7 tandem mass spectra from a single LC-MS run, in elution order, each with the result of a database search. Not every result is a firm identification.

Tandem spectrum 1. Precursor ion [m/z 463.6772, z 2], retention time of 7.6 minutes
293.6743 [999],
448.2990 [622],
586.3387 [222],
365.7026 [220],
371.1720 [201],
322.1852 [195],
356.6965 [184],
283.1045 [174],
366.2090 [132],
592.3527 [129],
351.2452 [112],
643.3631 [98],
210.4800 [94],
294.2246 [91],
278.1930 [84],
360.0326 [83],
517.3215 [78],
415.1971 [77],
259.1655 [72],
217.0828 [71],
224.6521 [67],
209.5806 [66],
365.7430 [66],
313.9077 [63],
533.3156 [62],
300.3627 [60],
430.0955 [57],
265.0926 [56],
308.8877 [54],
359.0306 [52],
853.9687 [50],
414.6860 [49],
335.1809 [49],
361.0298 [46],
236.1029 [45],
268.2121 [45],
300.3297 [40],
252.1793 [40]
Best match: SGS(+79.97)S(+79.97)PGLR(+6.02)
Confidence: outside chance, 25%
Also possible: S(+79.97)GSS(+79.97)PGLR(+6.02) - outside chance, 5%
Too few site-determining ions to place the modification firmly.
Fragment ions (top candidate):
293.6743 [999] unassigned,
448.2990 [622] y4,
586.3387 [222] unassigned,
365.7026 [220] unassigned,
371.1720 [201] y7-H3PO4 2+,
322.1852 [195] unassigned,
356.6965 [184] unassigned,
283.1045 [174] unassigned,
366.2090 [132] unassigned,
592.3527 [129] unassigned,
351.2452 [112] y3,
643.3631 [98] unassigned,
210.4800 [94] unassigned,
294.2246 [91] y2,
278.1930 [84] unassigned,
360.0326 [83] unassigned,
517.3215 [78] y5-H3PO4,
415.1971 [77] unassigned,
259.1655 [72] y5-H3PO4 2+,
217.0828 [71] unassigned,
224.6521 [67] y4 2+,
209.5806 [66] unassigned,
365.7430 [66] unassigned,
313.9077 [63] unassigned,
533.3156 [62] unassigned,
300.3627 [60] unassigned,
430.0955 [57] unassigned,
265.0926 [56] unassigned,
308.8877 [54] unassigned,
359.0306 [52] unassigned,
853.9687 [50] unassigned,
414.6860 [49] prec-H3PO4 2+,
335.1809 [49] unassigned,
361.0298 [46] unassigned,
236.1029 [45] unassigned,
268.2121 [45] unassigned,
300.3297 [40] unassigned,
252.1793 [40] unassigned

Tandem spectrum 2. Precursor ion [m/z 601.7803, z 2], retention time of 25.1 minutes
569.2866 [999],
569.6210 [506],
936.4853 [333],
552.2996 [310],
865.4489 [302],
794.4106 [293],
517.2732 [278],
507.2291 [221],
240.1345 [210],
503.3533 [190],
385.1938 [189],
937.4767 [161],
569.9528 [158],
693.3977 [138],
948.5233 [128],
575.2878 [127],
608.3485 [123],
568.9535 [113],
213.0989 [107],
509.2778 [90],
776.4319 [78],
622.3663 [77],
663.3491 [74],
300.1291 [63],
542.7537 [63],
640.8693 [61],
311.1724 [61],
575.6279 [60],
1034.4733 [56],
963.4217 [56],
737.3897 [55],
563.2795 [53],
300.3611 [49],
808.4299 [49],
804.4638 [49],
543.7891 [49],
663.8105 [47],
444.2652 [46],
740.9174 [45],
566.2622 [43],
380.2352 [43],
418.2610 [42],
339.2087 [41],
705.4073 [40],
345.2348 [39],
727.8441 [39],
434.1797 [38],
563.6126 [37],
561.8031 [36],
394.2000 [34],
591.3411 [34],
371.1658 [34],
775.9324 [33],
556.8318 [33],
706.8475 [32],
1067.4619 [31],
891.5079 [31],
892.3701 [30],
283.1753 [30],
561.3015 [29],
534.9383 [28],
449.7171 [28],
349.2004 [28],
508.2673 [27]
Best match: APAAGES(+79.97)LSGTR(+6.02)
Confidence: favoured, 70%
Also possible: APAAGESLS(+79.97)GTR(+6.02) - outside chance, 25%
Too few site-determining ions to place the modification firmly.
From protein: TBC1 domain family member 10A (TBC1D10A, Q9BXI6)
Fragment ions (top candidate):
569.2866 [999] unassigned,
569.6210 [506] unassigned,
936.4853 [333] y10-H3PO4,
552.2996 [310] unassigned,
865.4489 [302] y9-H3PO4,
794.4106 [293] y8-H3PO4,
517.2732 [278] y11-H3PO4 2+,
507.2291 [221] unassigned,
240.1345 [210] b3,
503.3533 [190] unassigned,
385.1938 [189] unassigned,
937.4767 [161] unassigned,
569.9528 [158] unassigned,
693.3977 [138] unassigned,
948.5233 [128] unassigned,
575.2878 [127] unassigned,
608.3485 [123] y6-H3PO4,
568.9535 [113] unassigned,
213.0989 [107] unassigned,
509.2778 [90] unassigned,
776.4319 [78] unassigned,
622.3663 [77] unassigned,
663.3491 [74] unassigned,
300.1291 [63] unassigned,
542.7537 [63] unassigned,
640.8693 [61] unassigned,
311.1724 [61] b4,
575.6279 [60] unassigned,
1034.4733 [56] y10,
963.4217 [56] y9,
737.3897 [55] y7-H3PO4,
563.2795 [53] unassigned,
300.3611 [49] unassigned,
808.4299 [49] unassigned,
804.4638 [49] unassigned,
543.7891 [49] unassigned,
663.8105 [47] unassigned,
444.2652 [46] unassigned,
740.9174 [45] unassigned,
566.2622 [43] y11 2+,
380.2352 [43] unassigned,
418.2610 [42] unassigned,
339.2087 [41] y3,
705.4073 [40] unassigned,
345.2348 [39] unassigned,
727.8441 [39] unassigned,
434.1797 [38] unassigned,
563.6126 [37] unassigned,
561.8031 [36] unassigned,
394.2000 [34] unassigned,
591.3411 [34] unassigned,
371.1658 [34] unassigned,
775.9324 [33] unassigned,
556.8318 [33] unassigned,
706.8475 [32] unassigned,
1067.4619 [31] unassigned,
891.5079 [31] unassigned,
892.3701 [30] unassigned,
283.1753 [30] a4,
561.3015 [29] unassigned,
534.9383 [28] unassigned,
449.7171 [28] unassigned,
349.2004 [28] unassigned,
508.2673 [27] unassigned

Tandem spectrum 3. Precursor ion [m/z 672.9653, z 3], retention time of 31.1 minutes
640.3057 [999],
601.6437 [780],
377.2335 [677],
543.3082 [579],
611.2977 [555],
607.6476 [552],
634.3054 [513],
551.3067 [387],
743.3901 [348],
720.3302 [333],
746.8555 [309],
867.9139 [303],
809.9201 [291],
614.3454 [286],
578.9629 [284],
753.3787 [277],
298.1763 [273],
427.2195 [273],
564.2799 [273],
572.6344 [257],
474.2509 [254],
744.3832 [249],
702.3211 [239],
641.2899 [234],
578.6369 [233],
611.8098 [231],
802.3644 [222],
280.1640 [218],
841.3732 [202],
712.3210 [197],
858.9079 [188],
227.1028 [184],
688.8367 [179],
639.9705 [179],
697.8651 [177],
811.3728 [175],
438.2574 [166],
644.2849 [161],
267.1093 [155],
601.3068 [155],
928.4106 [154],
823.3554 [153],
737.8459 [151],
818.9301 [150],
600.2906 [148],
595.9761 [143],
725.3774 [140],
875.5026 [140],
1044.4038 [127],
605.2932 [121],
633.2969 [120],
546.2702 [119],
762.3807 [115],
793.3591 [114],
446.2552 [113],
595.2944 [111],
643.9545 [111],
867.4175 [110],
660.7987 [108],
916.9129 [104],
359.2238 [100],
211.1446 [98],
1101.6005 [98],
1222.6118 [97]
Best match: SPLEHSS(+79.97)PEK(+4.03)EAPS(+79.97)PEK(+4.03)
Confidence: favoured, 70%
Also possible: SPLEHS(+79.97)SPEK(+4.03)EAPS(+79.97)PEK(+4.03) - outside chance, 30%
Too few site-determining ions to place the modification firmly.
From protein: Unconventional myosin-IXb (MYO9B, Q13459)
Fragment ions (top candidate):
640.3057 [999] prec-H3PO4 3+,
601.6437 [780] unassigned,
377.2335 [677] y3,
543.3082 [579] y5-H3PO4,
611.2977 [555] unassigned,
607.6476 [552] unassigned,
634.3054 [513] unassigned,
551.3067 [387] y10-H3PO4 2+,
743.3901 [348] y7-H3PO4,
720.3302 [333] b7-H3PO4,
746.8555 [309] y13-H3PO4 2+,
867.9139 [303] y15-H3PO4 2+,
809.9201 [291] unassigned,
614.3454 [286] y6-H3PO4,
578.9629 [284] unassigned,
753.3787 [277] unassigned,
298.1763 [273] b3,
427.2195 [273] b4,
564.2799 [273] b5,
572.6344 [257] unassigned,
474.2509 [254] unassigned,
744.3832 [249] unassigned,
702.3211 [239] unassigned,
641.2899 [234] y5,
578.6369 [233] unassigned,
611.8098 [231] unassigned,
802.3644 [222] unassigned,
280.1640 [218] b3-H2O,
841.3732 [202] y7,
712.3210 [197] y6,
858.9079 [188] unassigned,
227.1028 [184] int(PE),
688.8367 [179] unassigned,
639.9705 [179] unassigned,
697.8651 [177] unassigned,
811.3728 [175] y14-H3PO4 2+,
438.2574 [166] y8-H3PO4 2+,
644.2849 [161] b11-H2O 2+,
267.1093 [155] int(EH),
601.3068 [155] unassigned,
928.4106 [154] unassigned,
823.3554 [153] y7-H2O,
737.8459 [151] unassigned,
818.9301 [150] unassigned,
600.2906 [148] y10 2+,
595.9761 [143] unassigned,
725.3774 [140] unassigned,
875.5026 [140] y8-H3PO4,
1044.4038 [127] b9,
605.2932 [121] unassigned,
633.2969 [120] b6-H2O,
546.2702 [119] b5-H2O,
762.3807 [115] unassigned,
793.3591 [114] unassigned,
446.2552 [113] y4-H3PO4,
595.2944 [111] unassigned,
643.9545 [111] y16 3+,
867.4175 [110] unassigned,
660.7987 [108] unassigned,
916.9129 [104] y15 2+,
359.2238 [100] y3-H2O,
211.1446 [98] int(PL),
1101.6005 [98] y10-H3PO4,
1222.6118 [97] unassigned

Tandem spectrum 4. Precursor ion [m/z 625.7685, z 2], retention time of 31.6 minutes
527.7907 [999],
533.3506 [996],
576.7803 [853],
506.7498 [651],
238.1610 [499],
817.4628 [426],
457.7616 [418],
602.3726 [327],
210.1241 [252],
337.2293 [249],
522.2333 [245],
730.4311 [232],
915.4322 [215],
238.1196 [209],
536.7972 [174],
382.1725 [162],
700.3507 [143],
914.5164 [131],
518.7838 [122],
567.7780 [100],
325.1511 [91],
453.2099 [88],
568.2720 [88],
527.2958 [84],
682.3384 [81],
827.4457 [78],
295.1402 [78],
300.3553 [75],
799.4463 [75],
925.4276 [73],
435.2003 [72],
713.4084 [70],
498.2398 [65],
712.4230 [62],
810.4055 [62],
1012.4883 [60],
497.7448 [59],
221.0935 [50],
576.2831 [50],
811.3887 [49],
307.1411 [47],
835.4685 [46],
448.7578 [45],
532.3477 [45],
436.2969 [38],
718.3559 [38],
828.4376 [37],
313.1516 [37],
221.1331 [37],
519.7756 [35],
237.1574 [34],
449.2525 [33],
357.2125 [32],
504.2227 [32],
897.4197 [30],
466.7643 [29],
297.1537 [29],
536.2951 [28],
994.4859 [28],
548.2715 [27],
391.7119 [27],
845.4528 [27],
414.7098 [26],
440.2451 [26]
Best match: GT(+79.97)PSQS(+79.97)PVVGR(+6.02)
Confidence: secure, 99%
Share of listed intensity explained: 64% | From protein: Arf-GAP domain and FG repeat-containing protein 1 (AGFG1, P52594)
Fragment ions:
527.7907 [999] unassigned,
533.3506 [996] y5,
576.7803 [853] prec-H3PO4 2+,
506.7498 [651] y9 2+,
238.1610 [499] y2,
817.4628 [426] y8-H3PO4,
457.7616 [418] y9-H3PO4 2+,
602.3726 [327] y6-H3PO4,
210.1241 [252] unassigned,
337.2293 [249] y3,
522.2333 [245] unassigned,
730.4311 [232] y7-H3PO4,
915.4322 [215] y8,
238.1196 [209] b3-H3PO4,
536.7972 [174] unassigned,
382.1725 [162] unassigned,
700.3507 [143] y6,
914.5164 [131] y9-H3PO4,
518.7838 [122] unassigned,
567.7780 [100] unassigned,
325.1511 [91] b4-H3PO4,
453.2099 [88] b5-H3PO4,
568.2720 [88] unassigned,
527.2958 [84] unassigned,
682.3384 [81] y6-H2O,
827.4457 [78] unassigned,
295.1402 [78] int(PSQ-H2O),
300.3553 [75] unassigned,
799.4463 [75] unassigned,
925.4276 [73] unassigned,
435.2003 [72] unassigned,
713.4084 [70] unassigned,
498.2398 [65] y9-NH3 2+,
712.4230 [62] unassigned,
810.4055 [62] y7-H2O,
1012.4883 [60] y9,
497.7448 [59] y9-H2O 2+,
221.0935 [50] unassigned,
576.2831 [50] unassigned,
811.3887 [49] y7-NH3,
307.1411 [47] unassigned,
835.4685 [46] unassigned,
448.7578 [45] unassigned,
532.3477 [45] unassigned,
436.2969 [38] y4,
718.3559 [38] unassigned,
828.4376 [37] unassigned,
313.1516 [37] int(PSQ),
221.1331 [37] y2-NH3,
519.7756 [35] unassigned,
237.1574 [34] unassigned,
449.2525 [33] unassigned,
357.2125 [32] unassigned,
504.2227 [32] unassigned,
897.4197 [30] y8-H2O,
466.7643 [29] unassigned,
297.1537 [29] unassigned,
536.2951 [28] unassigned,
994.4859 [28] y9-H2O,
548.2715 [27] y10-H3PO4 2+,
391.7119 [27] unassigned,
845.4528 [27] unassigned,
414.7098 [26] y7 2+,
440.2451 [26] unassigned

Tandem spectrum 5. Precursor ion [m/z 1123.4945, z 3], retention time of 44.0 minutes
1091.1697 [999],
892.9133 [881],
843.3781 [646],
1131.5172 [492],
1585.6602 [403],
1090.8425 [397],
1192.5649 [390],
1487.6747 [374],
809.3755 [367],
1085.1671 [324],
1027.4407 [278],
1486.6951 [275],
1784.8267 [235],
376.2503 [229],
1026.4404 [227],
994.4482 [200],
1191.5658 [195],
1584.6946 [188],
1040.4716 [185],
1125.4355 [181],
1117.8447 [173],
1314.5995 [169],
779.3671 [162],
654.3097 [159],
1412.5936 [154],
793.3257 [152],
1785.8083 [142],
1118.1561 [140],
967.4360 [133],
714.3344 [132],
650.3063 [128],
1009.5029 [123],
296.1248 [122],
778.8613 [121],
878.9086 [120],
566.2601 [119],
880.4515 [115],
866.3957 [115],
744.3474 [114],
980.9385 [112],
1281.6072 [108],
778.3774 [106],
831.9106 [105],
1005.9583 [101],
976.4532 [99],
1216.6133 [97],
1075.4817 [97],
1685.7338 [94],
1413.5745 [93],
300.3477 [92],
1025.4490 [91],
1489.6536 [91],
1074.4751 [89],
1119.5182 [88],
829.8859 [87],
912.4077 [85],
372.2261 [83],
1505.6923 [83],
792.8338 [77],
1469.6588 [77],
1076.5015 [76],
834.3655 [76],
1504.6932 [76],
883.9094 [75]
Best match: R(+6.02)SSEEVDGQHPAQEEVPES(+79.97)PQTSGPEAENR(+6.02)
Confidence: probable, 90%
Share of listed intensity explained: 59% | From protein: CapZ-interacting protein (RCSD1, Q6JBY9)
Fragment ions:
1091.1697 [999] prec-H3PO4 3+ isotope,
892.9133 [881] b16 2+,
843.3781 [646] b15 2+,
1131.5172 [492] b10,
1585.6602 [403] b29-H2O 2+,
1090.8425 [397] prec-H3PO4 3+,
1192.5649 [390] unassigned,
1487.6747 [374] unassigned,
809.3755 [367] b7,
1085.1671 [324] unassigned,
1027.4407 [278] unassigned,
1486.6951 [275] y14-H3PO4,
1784.8267 [235] b16,
376.2503 [229] unassigned,
1026.4404 [227] y18-H2O 2+,
994.4482 [200] b9,
1191.5658 [195] y11,
1584.6946 [188] unassigned,
1040.4716 [185] b19-H3PO4 2+,
1125.4355 [181] unassigned,
1117.8447 [173] unassigned,
1314.5995 [169] unassigned,
779.3671 [162] b14 2+ isotope,
654.3097 [159] int(PAQEEV),
1412.5936 [154] unassigned,
793.3257 [152] unassigned,
1785.8083 [142] unassigned,
1118.1561 [140] unassigned,
967.4360 [133] unassigned,
714.3344 [132] b13 2+,
650.3063 [128] b12 2+,
1009.5029 [123] unassigned,
296.1248 [122] unassigned,
778.8613 [121] b14 2+,
878.9086 [120] unassigned,
566.2601 [119] b10 2+,
880.4515 [115] unassigned,
866.3957 [115] b8,
744.3474 [114] unassigned,
980.9385 [112] unassigned,
1281.6072 [108] b12-H2O,
778.3774 [106] y7,
831.9106 [105] unassigned,
1005.9583 [101] b18 2+,
976.4532 [99] b9-H2O,
1216.6133 [97] unassigned,
1075.4817 [97] unassigned,
1685.7338 [94] b15,
1413.5745 [93] unassigned,
300.3477 [92] unassigned,
1025.4490 [91] unassigned,
1489.6536 [91] unassigned,
1074.4751 [89] unassigned,
1119.5182 [88] unassigned,
829.8859 [87] unassigned,
912.4077 [85] unassigned,
372.2261 [83] unassigned,
1505.6923 [83] unassigned,
792.8338 [77] y14 2+,
1469.6588 [77] unassigned,
1076.5015 [76] y10-H2O,
834.3655 [76] b15-H2O 2+,
1504.6932 [76] unassigned,
883.9094 [75] b16-H2O 2+

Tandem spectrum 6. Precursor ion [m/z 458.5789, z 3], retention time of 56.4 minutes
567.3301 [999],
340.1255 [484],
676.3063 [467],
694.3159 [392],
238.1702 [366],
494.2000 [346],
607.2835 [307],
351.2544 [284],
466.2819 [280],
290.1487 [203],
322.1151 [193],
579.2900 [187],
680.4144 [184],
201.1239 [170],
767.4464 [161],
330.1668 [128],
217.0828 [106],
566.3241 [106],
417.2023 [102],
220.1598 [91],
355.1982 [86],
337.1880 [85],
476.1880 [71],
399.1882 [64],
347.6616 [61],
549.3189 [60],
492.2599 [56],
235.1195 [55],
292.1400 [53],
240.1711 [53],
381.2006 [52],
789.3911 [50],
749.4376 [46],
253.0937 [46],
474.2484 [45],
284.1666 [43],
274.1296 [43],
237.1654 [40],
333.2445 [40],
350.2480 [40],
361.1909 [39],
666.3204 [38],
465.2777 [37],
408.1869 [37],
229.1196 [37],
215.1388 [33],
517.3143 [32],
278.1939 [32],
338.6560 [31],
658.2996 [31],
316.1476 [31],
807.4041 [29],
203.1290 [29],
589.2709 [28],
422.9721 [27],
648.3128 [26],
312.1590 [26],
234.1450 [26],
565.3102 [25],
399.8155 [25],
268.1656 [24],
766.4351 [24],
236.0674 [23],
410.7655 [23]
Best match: SDHPGISITDLSK(+4.03)
Confidence: secure, 99%
Share of listed intensity explained: 81% | From protein: FACT complex subunit SSRP1 (SSRP1, Q08945)
Fragment ions:
567.3301 [999] y5,
340.1255 [484] b3,
676.3063 [467] b7-H2O,
694.3159 [392] b7,
238.1702 [366] y2,
494.2000 [346] b5,
607.2835 [307] b6,
351.2544 [284] y3,
466.2819 [280] y4,
290.1487 [203] unassigned,
322.1151 [193] b3-H2O,
579.2900 [187] a6,
680.4144 [184] y6,
201.1239 [170] int(IS),
767.4464 [161] y7,
330.1668 [128] int(ITD),
217.0828 [106] int(TD),
566.3241 [106] unassigned,
417.2023 [102] unassigned,
220.1598 [91] y2-H2O,
355.1982 [86] int(PGIS),
337.1880 [85] unassigned,
476.1880 [71] b5-H2O,
399.1882 [64] unassigned,
347.6616 [61] b7 2+,
549.3189 [60] y5-H2O,
492.2599 [56] unassigned,
235.1195 [55] int(HP),
292.1400 [53] int(HPG),
240.1711 [53] unassigned,
381.2006 [52] unassigned,
789.3911 [50] b8-H2O,
749.4376 [46] y7-H2O,
253.0937 [46] int(DH),
474.2484 [45] unassigned,
284.1666 [43] y5 2+,
274.1296 [43] unassigned,
237.1654 [40] unassigned,
333.2445 [40] y3-H2O,
350.2480 [40] unassigned,
361.1909 [39] unassigned,
666.3204 [38] a7,
465.2777 [37] unassigned,
408.1869 [37] unassigned,
229.1196 [37] int(DL),
215.1388 [33] int(IT),
517.3143 [32] unassigned,
278.1939 [32] unassigned,
338.6560 [31] b7-H2O 2+,
658.2996 [31] unassigned,
316.1476 [31] unassigned,
807.4041 [29] b8,
203.1290 [29] unassigned,
589.2709 [28] b6-H2O,
422.9721 [27] unassigned,
648.3128 [26] unassigned,
312.1590 [26] unassigned,
234.1450 [26] unassigned,
565.3102 [25] unassigned,
399.8155 [25] unassigned,
268.1656 [24] int(PGI),
766.4351 [24] unassigned,
236.0674 [23] unassigned,
410.7655 [23] unassigned

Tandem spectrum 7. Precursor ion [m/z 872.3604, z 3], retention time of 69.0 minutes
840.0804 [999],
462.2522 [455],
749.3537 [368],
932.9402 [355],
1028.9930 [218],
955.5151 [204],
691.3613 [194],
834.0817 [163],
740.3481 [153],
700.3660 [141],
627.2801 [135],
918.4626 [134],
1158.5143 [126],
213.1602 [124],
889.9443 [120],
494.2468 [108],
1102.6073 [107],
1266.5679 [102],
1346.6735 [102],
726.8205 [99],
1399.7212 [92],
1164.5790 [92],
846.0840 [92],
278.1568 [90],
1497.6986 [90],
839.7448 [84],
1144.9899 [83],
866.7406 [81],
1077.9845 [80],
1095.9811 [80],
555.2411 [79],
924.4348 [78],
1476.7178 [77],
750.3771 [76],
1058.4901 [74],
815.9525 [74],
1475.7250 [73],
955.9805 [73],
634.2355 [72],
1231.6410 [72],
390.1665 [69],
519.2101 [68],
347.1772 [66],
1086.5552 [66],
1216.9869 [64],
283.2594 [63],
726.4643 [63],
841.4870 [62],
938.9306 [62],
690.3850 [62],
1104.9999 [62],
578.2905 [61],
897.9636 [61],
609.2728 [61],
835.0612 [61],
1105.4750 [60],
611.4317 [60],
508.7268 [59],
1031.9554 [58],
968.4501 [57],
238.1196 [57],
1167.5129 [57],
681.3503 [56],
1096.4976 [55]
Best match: LS(+79.97)S(+79.97)SSEPYEEDEFNDDQSIK(+4.03)K(+4.03)
Confidence: outside chance, 20%
Also possible: LS(+79.97)SS(+79.97)SEPYEEDEFNDDQSIK(+4.03)K(+4.03) - outside chance, 20%; LSS(+79.97)S(+79.97)SEPYEEDEFNDDQSIK(+4.03)K(+4.03) - outside chance, 15%; LS(+79.97)SSS(+79.97)EPYEEDEFNDDQSIK(+4.03)K(+4.03) - outside chance, 15%
Too few site-determining ions to place the modification firmly.
Fragment ions (top candidate):
840.0804 [999] unassigned,
462.2522 [455] unassigned,
749.3537 [368] unassigned,
932.9402 [355] y15 2+,
1028.9930 [218] unassigned,
955.5151 [204] y8,
691.3613 [194] unassigned,
834.0817 [163] unassigned,
740.3481 [153] unassigned,
700.3660 [141] unassigned,
627.2801 [135] unassigned,
918.4626 [134] unassigned,
1158.5143 [126] unassigned,
213.1602 [124] unassigned,
889.9443 [120] unassigned,
494.2468 [108] unassigned,
1102.6073 [107] y9,
1266.5679 [102] unassigned,
1346.6735 [102] y11,
726.8205 [99] unassigned,
1399.7212 [92] unassigned,
1164.5790 [92] unassigned,
846.0840 [92] unassigned,
278.1568 [90] unassigned,
1497.6986 [90] unassigned,
839.7448 [84] unassigned,
1144.9899 [83] unassigned,
866.7406 [81] unassigned,
1077.9845 [80] unassigned,
1095.9811 [80] unassigned,
555.2411 [79] unassigned,
924.4348 [78] y15-NH3 2+,
1476.7178 [77] y12 isotope,
750.3771 [76] unassigned,
1058.4901 [74] unassigned,
815.9525 [74] unassigned,
1475.7250 [73] y12,
955.9805 [73] unassigned,
634.2355 [72] unassigned,
1231.6410 [72] y10,
390.1665 [69] unassigned,
519.2101 [68] unassigned,
347.1772 [66] unassigned,
1086.5552 [66] unassigned,
1216.9869 [64] unassigned,
283.2594 [63] y2,
726.4643 [63] y6,
841.4870 [62] y7,
938.9306 [62] unassigned,
690.3850 [62] unassigned,
1104.9999 [62] unassigned,
578.2905 [61] unassigned,
897.9636 [61] unassigned,
609.2728 [61] unassigned,
835.0612 [61] unassigned,
1105.4750 [60] unassigned,
611.4317 [60] y5,
508.7268 [59] unassigned,
1031.9554 [58] y17-H2O 2+,
968.4501 [57] unassigned,
238.1196 [57] unassigned,
1167.5129 [57] unassigned,
681.3503 [56] unassigned,
1096.4976 [55] unassigned

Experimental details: organism=Homo sapiens. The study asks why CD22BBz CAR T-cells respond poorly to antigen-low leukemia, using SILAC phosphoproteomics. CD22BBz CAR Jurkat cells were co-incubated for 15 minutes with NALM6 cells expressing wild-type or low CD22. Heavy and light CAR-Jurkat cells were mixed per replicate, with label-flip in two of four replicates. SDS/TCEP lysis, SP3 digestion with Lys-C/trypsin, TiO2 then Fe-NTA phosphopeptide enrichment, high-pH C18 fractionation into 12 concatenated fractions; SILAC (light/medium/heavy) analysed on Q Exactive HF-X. Conditions of this sample: strain: Jurkat (CD22BBz CAR clone) co-incubated with NALM6; material: cells; time: 15 min co-incubation; extract: phosphopeptides (TiO2 and Fe-NTA enrichment); fraction: high pH fraction 6. The sample was digested using trypsin. The mass spectrometer used was Q Exactive HF-X, with HCD as the fragmentation method.